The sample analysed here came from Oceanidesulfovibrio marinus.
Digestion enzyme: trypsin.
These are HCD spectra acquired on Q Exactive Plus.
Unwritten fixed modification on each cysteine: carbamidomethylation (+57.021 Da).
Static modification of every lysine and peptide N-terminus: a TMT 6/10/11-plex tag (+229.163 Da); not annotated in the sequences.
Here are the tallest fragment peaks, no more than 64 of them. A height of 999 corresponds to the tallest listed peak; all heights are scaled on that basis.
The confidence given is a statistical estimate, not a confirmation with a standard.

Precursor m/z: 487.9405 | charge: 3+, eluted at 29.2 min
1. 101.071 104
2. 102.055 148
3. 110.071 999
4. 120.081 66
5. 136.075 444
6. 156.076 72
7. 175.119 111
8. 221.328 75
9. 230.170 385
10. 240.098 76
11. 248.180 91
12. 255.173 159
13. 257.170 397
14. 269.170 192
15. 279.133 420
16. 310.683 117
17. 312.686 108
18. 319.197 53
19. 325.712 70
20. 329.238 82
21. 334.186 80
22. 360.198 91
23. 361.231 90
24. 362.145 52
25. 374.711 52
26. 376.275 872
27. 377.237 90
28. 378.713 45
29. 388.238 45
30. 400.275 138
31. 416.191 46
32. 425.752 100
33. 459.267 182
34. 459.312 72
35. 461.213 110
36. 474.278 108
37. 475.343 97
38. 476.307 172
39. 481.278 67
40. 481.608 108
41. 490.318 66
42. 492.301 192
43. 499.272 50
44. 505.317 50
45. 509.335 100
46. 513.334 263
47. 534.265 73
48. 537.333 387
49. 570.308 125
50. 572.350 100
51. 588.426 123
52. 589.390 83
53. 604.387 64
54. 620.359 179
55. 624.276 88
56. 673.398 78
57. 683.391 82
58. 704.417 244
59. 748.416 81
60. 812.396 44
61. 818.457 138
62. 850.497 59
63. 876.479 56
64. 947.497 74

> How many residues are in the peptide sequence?
Its length is 11 residues.

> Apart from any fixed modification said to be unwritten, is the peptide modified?
No modification to report.

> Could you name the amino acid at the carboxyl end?
Tyrosine, symbol Y.

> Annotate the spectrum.
y2 = 279.13, y3 = 416.19, y7 = 812.40, b2 = 400.28, b3 = 537.33, b3(2+) = 269.17, b4(2+) = 325.71, b5(2+) = 361.23, b6 = 850.50, b6(2+) = 425.75, b7(2+) = 474.28, a3 = 509.34, internal-PVH = 334.19, E immonium = 102.06, H immonium = 110.07, Y immonium = 136.08, tag ion = 230.17

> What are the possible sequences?
LGHIAEPVHPY, confident

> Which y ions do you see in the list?
y2, y3 and y7.